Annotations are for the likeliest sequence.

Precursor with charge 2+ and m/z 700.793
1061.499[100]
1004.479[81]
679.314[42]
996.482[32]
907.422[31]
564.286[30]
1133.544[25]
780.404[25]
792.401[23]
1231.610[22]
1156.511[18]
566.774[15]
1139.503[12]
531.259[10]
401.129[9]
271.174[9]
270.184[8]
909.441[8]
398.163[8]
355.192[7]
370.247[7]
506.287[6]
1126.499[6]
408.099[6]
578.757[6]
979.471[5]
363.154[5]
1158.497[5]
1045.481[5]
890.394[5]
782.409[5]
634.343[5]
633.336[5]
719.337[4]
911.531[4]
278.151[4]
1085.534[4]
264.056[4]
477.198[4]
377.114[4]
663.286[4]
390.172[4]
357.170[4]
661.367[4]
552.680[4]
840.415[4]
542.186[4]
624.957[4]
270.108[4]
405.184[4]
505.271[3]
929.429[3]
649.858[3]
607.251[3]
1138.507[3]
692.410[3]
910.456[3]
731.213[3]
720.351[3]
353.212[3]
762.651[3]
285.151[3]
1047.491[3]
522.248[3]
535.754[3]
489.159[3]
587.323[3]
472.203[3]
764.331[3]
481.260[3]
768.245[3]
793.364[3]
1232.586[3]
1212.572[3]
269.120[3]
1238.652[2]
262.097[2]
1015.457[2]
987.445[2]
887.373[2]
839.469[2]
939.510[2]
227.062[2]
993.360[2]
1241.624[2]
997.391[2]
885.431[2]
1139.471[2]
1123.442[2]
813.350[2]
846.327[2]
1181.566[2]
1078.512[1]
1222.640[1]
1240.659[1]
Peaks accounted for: b2-H2O = 227.062, y2 = 278.151, a3 = 377.114, y4 = 505.271, y9 2+ = 578.757, y5 = 633.336, b6 = 768.245, y6 = 780.404, y7 = 909.441, y8-NH3 = 979.471, y8 = 996.482, b9 = 1123.442, y9-H2O = 1138.507, y9-NH3 = 1139.471, y9 = 1156.511
Top hit: DEC[+57.0215]SEFQNLMK [99%]
Formula: C57H89N15O22S2
Explained intensity: 16%
Taxon: Mus musculus
Residues the ladder does not order: D1-E2, N8-L9, M10-K11

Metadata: Material from Mus musculus was analysed. Sample conditions: material: sperm from caudal epididymis; time: 8 weeks old; multiplexed genotypes: Tmem232 knockout and wild type. The protein sample was treated with trypsin for digestion. Acquisition was done on timsTOF Pro. The peak lists were processed by MaxQuant, which moves fragments of known charge to their 1+ m/z.